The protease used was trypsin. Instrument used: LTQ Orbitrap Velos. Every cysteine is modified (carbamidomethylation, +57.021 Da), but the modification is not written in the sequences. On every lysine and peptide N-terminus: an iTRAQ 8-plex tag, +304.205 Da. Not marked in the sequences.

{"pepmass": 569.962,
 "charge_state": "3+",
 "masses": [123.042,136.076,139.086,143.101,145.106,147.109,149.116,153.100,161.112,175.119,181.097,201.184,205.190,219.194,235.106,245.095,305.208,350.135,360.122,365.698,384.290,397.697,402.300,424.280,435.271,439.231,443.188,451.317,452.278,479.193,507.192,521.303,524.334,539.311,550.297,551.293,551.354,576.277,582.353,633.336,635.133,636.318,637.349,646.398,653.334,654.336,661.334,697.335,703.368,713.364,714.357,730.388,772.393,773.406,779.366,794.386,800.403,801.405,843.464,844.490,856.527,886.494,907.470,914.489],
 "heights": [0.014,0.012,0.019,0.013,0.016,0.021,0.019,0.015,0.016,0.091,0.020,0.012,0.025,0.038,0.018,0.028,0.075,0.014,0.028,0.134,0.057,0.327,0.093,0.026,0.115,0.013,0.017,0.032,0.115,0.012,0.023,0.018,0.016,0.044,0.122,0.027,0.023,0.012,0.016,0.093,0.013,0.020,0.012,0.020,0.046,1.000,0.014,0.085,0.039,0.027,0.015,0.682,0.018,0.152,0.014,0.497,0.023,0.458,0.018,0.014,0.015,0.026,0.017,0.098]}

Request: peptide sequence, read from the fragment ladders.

The precursor appears at m/z 569.962 with charge 3+; its neutral mass is 1706.864 Da.

From the C-terminus, the y series, with water plus one proton (19.018) as its origin:
y1 175.119: +156.101 = R
y3 435.271: +260.152 = a mass that would fit F + L/I
y4 550.297: +115.026 = D
y5 697.335: +147.038 = M(+15.99)
y6 794.386: +97.051 = P
y7 907.470: +113.084 = L/I
Last y -> MH+ (whole peptide): 800.40 = an open gap

b series (read from the N-terminus; start 1.007, a proton):
b1 452.278: +451.271 = F with the terminal +304.21
b2 539.311: +87.033 = S
b3 654.336: +115.025 = D
b4 801.405: +147.069 = F
b5 914.489: +113.084 = L/I

So far the sequence reads FSDFLPM(+15.99)D<260.152>R, with masses in place of the unread parts. I and L are not distinguished.

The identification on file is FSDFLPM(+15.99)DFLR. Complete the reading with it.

260.152: FL, 260.152 by calculation
The whole peptide comes to 1706.864 Da, against 1706.864 measured.

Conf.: high, 99%
Annotated peaks: 175.119 (y1); 435.271 (y3); 550.297 (y4); 697.335 (y5); 794.386 (y6); 397.697 (y6 2+); 907.470 (y7); 452.278 (b1); 539.311 (b2); 654.336 (b3); 801.405 (b4); 914.489 (b5); 633.336 (y5-CH4SO); 730.388 (y6-CH4SO); 365.698 (y6-CH4SO 2+); 576.277 (y9-H2O 2+); 521.303 (b2-H2O); 424.280 (a1); 886.494 (a5); 245.095 (internal PM(+15.99)); 350.135 (internal SDF); 360.122 (internal PM(+15.99)D); 507.192 (internal PM(+15.99)DF)